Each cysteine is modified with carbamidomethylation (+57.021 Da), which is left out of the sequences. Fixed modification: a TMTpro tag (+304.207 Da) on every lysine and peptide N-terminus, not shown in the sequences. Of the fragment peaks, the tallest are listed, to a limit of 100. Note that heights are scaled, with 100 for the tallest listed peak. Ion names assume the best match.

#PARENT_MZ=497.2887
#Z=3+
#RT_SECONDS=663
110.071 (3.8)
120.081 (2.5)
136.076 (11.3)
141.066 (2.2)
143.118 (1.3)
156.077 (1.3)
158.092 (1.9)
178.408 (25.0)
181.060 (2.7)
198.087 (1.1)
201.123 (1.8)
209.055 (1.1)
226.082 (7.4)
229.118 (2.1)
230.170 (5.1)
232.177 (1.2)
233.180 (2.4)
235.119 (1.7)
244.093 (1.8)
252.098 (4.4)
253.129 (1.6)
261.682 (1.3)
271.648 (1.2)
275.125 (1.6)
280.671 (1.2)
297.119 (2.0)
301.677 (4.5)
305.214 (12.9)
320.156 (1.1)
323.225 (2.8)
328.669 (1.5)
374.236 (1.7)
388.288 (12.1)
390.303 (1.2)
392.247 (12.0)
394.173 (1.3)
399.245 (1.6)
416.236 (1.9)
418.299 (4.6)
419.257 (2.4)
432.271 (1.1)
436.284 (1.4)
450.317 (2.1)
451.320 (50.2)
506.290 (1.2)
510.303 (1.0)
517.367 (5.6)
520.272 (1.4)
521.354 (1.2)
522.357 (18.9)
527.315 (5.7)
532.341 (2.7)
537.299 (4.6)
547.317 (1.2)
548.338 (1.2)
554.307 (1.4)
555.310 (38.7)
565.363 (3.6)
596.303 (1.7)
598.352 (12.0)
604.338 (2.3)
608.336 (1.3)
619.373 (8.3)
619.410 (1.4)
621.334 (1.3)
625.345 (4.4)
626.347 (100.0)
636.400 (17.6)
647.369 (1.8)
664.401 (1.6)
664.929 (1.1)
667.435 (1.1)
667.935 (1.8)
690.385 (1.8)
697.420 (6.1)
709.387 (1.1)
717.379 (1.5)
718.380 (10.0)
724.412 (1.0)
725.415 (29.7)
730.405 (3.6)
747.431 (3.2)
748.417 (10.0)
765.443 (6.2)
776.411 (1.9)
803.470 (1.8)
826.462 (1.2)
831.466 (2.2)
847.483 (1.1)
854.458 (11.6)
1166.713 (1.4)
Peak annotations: 451.32 -> y1, 522.36 -> y2, 261.68 -> y2^2, 636.40 -> y3, 765.44 -> y4, 392.25 -> b1, 555.31 -> b2, 626.35 -> b3, 725.42 -> b4, 854.46 -> b5, 619.37 -> y3-NH3, 747.43 -> y4-H2O, 748.42 -> y4-NH3, 847.48 -> y5-NH3, 537.30 -> b2-H2O, 608.34 -> b3-H2O, 527.32 -> a2, 598.35 -> a3, 697.42 -> a4, 826.46 -> a5, 201.12 -> internal-VE-CO, 226.08 -> internal-EN-H2O, 229.12 -> internal-VE, 244.09 -> internal-EN, 136.08 -> Y immonium, 305.21 -> whole tag
Top hit: SYAVENAK, probability 99%
Share of listed intensity explained: 69%; Cleavages seen: 7 of 7; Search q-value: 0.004; Source protein: Tryptophan--tRNA ligase, cytoplasmic (WARS1, P23381); Position in protein: 213-220; Taxon: Homo sapiens; Specificity: one end was not made by the enzyme

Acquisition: Derived from Homo sapiens. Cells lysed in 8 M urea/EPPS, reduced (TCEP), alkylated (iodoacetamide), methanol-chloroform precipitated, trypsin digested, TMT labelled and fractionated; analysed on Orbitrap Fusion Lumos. Enzyme used for proteolysis: trypsin. Fragmentation by HCD; spectra measured on Orbitrap Fusion Lumos.